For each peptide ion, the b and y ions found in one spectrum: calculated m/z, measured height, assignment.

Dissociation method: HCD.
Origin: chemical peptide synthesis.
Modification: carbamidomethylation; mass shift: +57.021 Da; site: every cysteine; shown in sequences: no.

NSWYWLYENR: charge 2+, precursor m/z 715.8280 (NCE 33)
Mz 175.1190 i 8 ion y_1; Mz 202.0822 i 14 ion b_2
Mz 289.1619 i 21 ion y_2; Mz 388.1616 i 51 ion b_3
Mz 418.2045 i 13 ion y_3; Mz 551.2249 i 4 ion b_4
Mz 581.2678 i 45 ion y_4; Mz 694.3519 i 55 ion y_5
Mz 737.3042 i 2 ion b_5; Mz 880.4312 i 100 ion y_6
Mz 1043.4945 i 80 ion y_7; Mz 1229.5739 i 18 ion y_8
Mz 1316.6058 i 2 ion y_9

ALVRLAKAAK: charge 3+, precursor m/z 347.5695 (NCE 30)
Mz 147.1128 i 40 ion y_1; Mz 185.1284 i 9 ion b_2
Mz 218.1499 i 20 ion y_2; Mz 289.1870 i 15 ion y_3
Mz 376.7607 i 8 ion b_7++; Mz 379.2558 i 7 ion y_7++
Mz 412.2793 i 8 ion b_8++; Mz 417.2820 i 6 ion y_4
Mz 428.7900 i 100 ion y_8++; Mz 440.2980 i 9 ion b_4
Mz 485.3320 i 56 ion y_9++; Mz 488.3191 i 4 ion y_5
Mz 553.3820 i 5 ion b_5; Mz 601.4032 i 3 ion y_6
Mz 624.4191 i 5 ion b_6; Mz 752.5141 i 9 ion b_7
Mz 823.5512 i 13 ion b_8

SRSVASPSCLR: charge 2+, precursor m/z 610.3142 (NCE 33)
Mz 175.1190 i 77 ion y_1; Mz 244.1404 i 38 ion b_2
Mz 288.2030 i 8 ion y_2; Mz 316.6629 i 2 ion y_5++
Mz 331.1725 i 13 ion b_3; Mz 343.1850 i 4 ion b_7++
Mz 430.2408 i 11 ion b_4; Mz 448.2337 i 3 ion y_3
Mz 466.7164 i 3 ion b_9++; Mz 501.2780 i 19 ion b_5
Mz 523.2584 i 3 ion b_10++; Mz 535.2657 i 5 ion y_4
Mz 566.7982 i 11 ion y_10++; Mz 588.3100 i 53 ion b_6
Mz 632.3185 i 67 ion y_5; Mz 719.3505 i 57 ion y_6
Mz 772.3948 i 27 ion b_8; Mz 790.3876 i 76 ion y_7
Mz 889.4560 i 35 ion y_8; Mz 932.4254 i 34 ion b_9
Mz 976.4880 i 100 ion y_9; Mz 1045.5095 i 21 ion b_10

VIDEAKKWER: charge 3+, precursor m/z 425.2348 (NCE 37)
Mz 175.1190 i 72 ion y_1; Mz 213.1598 i 4 ion b_2
Mz 304.1616 i 15 ion y_2; Mz 309.6715 i 5 ion y_4++
Mz 373.7190 i 11 ion y_5++; Mz 409.2376 i 20 ion y_6++
Mz 473.7589 i 12 ion y_7++; Mz 490.2408 i 68 ion y_3
Mz 531.2723 i 41 ion y_8++; Mz 587.8144 i 12 ion y_9++
Mz 618.3358 i 100 ion y_4; Mz 746.4308 i 43 ion y_5
Mz 817.4679 i 34 ion y_6; Mz 946.5105 i 15 ion y_7
Mz 1061.5375 i 16 ion y_8

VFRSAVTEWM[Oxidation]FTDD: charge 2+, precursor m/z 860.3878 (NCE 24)
Mz 249.0717 i 26 ion y_2; Mz 350.1194 i 45 ion y_3
Mz 403.2452 i 11 ion b_3; Mz 497.1878 i 50 ion y_4
Mz 538.7798 i 15 ion b_9++; Mz 561.3143 i 14 ion b_5
Mz 612.2975 i 57 ion b_10++; Mz 644.2232 i 39 ion y_5
Mz 660.3828 i 88 ion b_6; Mz 685.8317 i 17 ion b_11++
Mz 736.3556 i 57 ion b_12++; Mz 761.4304 i 36 ion b_7
Mz 793.8690 i 36 ion b_13++; Mz 830.3026 i 20 ion y_6
Mz 890.4730 i 95 ion b_8; Mz 1060.3928 i 25 ion y_8
Mz 1076.5524 i 77 ion b_9; Mz 1223.5878 i 100 ion b_10
Mz 1370.6561 i 37 ion b_11

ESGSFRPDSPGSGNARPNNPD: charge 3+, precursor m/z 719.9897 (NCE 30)
Mz 217.0819 i 17 ion b_2; Mz 231.0975 i 100 ion y_2
Mz 345.1405 i 5 ion y_3; Mz 482.2120 i 2 ion b_9++
Mz 556.2361 i 6 ion y_5; Mz 559.2491 i 3 ion b_11++
Mz 598.2762 i 9 ion y_12++; Mz 664.3049 i 6 ion b_6
Mz 712.3373 i 7 ion y_6; Mz 723.8159 i 2 ion b_15++
Mz 783.3744 i 8 ion y_7; Mz 801.8664 i 16 ion b_16++
Mz 825.8826 i 4 ion y_16++; Mz 876.3846 i 16 ion b_8
Mz 897.4173 i 8 ion y_8; Mz 899.4168 i 10 ion y_17++
Mz 907.4142 i 17 ion b_18++; Mz 942.9328 i 4 ion y_18++
Mz 954.4388 i 14 ion y_9; Mz 963.4166 i 27 ion b_9
Mz 964.4357 i 91 ion b_19++; Mz 971.4435 i 36 ion y_19++
Mz 1014.9595 i 3 ion y_20++; Mz 1041.4708 i 6 ion y_10
Mz 1098.4923 i 6 ion y_11; Mz 1117.4908 i 4 ion b_11
Mz 1195.5450 i 4 ion y_12; Mz 1204.5229 i 2 ion b_12
Mz 1261.5443 i 2 ion b_13

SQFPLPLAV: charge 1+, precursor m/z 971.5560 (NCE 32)
Mz 189.1234 i 5 ion y_2; Mz 216.0979 i 36 ion b_2
Mz 302.2074 i 4 ion y_3; Mz 363.1663 i 24 ion b_3
Mz 399.2602 i 100 ion y_4; Mz 460.2191 i 17 ion b_4
Mz 512.3442 i 4 ion y_5; Mz 573.3031 i 11 ion b_5
Mz 609.3970 i 22 ion y_6; Mz 670.3559 i 3 ion b_6
Mz 756.4655 i 10 ion y_7; Mz 783.4399 i 3 ion b_7
Mz 854.4771 i 4 ion b_8

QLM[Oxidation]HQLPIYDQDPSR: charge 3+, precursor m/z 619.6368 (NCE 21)
Mz 175.1190 i 8 ion y_1; Mz 242.1499 i 2 ion b_2
Mz 262.1510 i 1 ion y_2; Mz 301.6483 i 4 ion y_5++
Mz 327.6550 i 9 ion b_5++; Mz 359.1617 i 5 ion y_6++
Mz 359.2037 i 34 ion y_3; Mz 384.1971 i 33 ion b_6++
Mz 432.7234 i 55 ion b_7++; Mz 440.6934 i 34 ion y_7++
Mz 474.2307 i 21 ion y_4; Mz 489.2655 i 35 ion b_8++
Mz 526.2442 i 2 ion b_4; Mz 545.7618 i 100 ion y_9++
Mz 570.7972 i 16 ion b_9++; Mz 602.2892 i 34 ion y_5
Mz 628.3106 i 15 ion b_10++; Mz 654.3028 i 7 ion b_5
Mz 692.3399 i 6 ion b_11++; Mz 717.3162 i 51 ion y_6
Mz 749.8534 i 8 ion b_12++; Mz 767.3868 i 59 ion b_6
Mz 808.3803 i 4 ion y_13++; Mz 880.3795 i 72 ion y_7
Mz 977.5237 i 21 ion b_8; Mz 993.4636 i 10 ion y_8
Mz 1090.5164 i 28 ion y_9; Mz 1140.5870 i 3 ion b_9
Mz 1255.6140 i 2 ion b_10

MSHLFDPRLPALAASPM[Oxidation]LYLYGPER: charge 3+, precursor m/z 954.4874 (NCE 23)
Mz 356.1387 i 18 ion b_3; Mz 458.2358 i 18 ion y_4
Mz 469.2228 i 18 ion b_4; Mz 621.2991 i 18 ion y_5
Mz 627.8130 i 55 ion y_10++; Mz 671.3290 i 9 ion y_11++
Mz 689.8687 i 9 ion b_12++; Mz 725.3872 i 18 ion b_13++
Mz 731.3181 i 64 ion b_6; Mz 734.3832 i 9 ion y_6
Mz 760.9058 i 27 ion b_14++; Mz 804.4218 i 55 ion b_15++
Mz 897.4465 i 18 ion y_7; Mz 926.4658 i 27 ion b_17++
Mz 1066.0720 i 100 ion y_19++; Mz 1197.1198 i 18 ion y_21++
Mz 1253.6617 i 9 ion y_22++; Mz 1254.6188 i 55 ion y_10
Mz 1341.6508 i 9 ion y_11; Mz 1607.8363 i 18 ion b_15

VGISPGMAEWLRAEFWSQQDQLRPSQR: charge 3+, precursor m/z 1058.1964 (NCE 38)
Mz 157.0972 i 30 ion b_2; Mz 175.1190 i 74 ion y_1
Mz 244.1348 i 6 ion y_4++; Mz 270.1812 i 18 ion b_3
Mz 303.1775 i 3 ion y_2; Mz 322.1854 i 7 ion y_5++
Mz 357.2133 i 16 ion b_4; Mz 378.7274 i 8 ion y_6++
Mz 390.2096 i 5 ion y_3; Mz 442.7567 i 100 ion y_7++
Mz 487.2623 i 89 ion y_4; Mz 500.2701 i 5 ion y_8++
Mz 564.2994 i 5 ion y_9++; Mz 628.3287 i 4 ion y_10++
Mz 643.3634 i 5 ion y_5; Mz 671.8447 i 7 ion y_11++
Mz 764.8844 i 7 ion y_12++; Mz 838.4186 i 15 ion y_13++
Mz 884.5061 i 20 ion y_7; Mz 902.9399 i 6 ion y_14++
Mz 938.4584 i 16 ion y_15++; Mz 1141.5710 i 9 ion b_11
Mz 1166.0907 i 7 ion y_18++; Mz 1209.0708 i 3 ion b_21++
Mz 1331.6508 i 12 ion y_21++; Mz 1342.6823 i 7 ion y_11
Mz 1343.6633 i 10 ion b_23++; Mz 1392.1897 i 11 ion b_24++
Mz 1408.6879 i 9 ion y_23++; Mz 1435.7058 i 5 ion b_25++
Mz 1508.7460 i 7 ion y_25++; Mz 1528.7615 i 7 ion y_12

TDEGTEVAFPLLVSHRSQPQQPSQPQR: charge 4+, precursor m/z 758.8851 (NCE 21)
Mz 217.0819 i 65 ion b_2; Mz 346.1245 i 30 ion b_3
Mz 403.1460 i 10 ion b_4; Mz 504.1936 i 10 ion b_5
Mz 633.2362 i 10 ion b_6; Mz 695.0434 i 15 ion y_18+++
Mz 712.3737 i 10 ion y_6; Mz 732.3046 i 10 ion b_7
Mz 744.0662 i 25 ion y_19+++; Mz 767.7452 i 60 ion y_20+++
Mz 787.4008 i 10 ion y_13++; Mz 800.7680 i 50 ion y_21+++
Mz 830.9167 i 15 ion y_14++; Mz 843.7822 i 65 ion y_22+++
Mz 877.4648 i 35 ion y_23+++; Mz 878.4366 i 10 ion b_24+++
Mz 880.4510 i 10 ion y_15++; Mz 896.4719 i 90 ion y_24+++
Mz 936.9930 i 5 ion y_16++; Mz 939.4861 i 100 ion y_25+++
Mz 977.8284 i 10 ion y_26+++; Mz 1042.0614 i 25 ion y_18++
Mz 1115.5956 i 5 ion y_19++; Mz 1151.1141 i 10 ion y_20++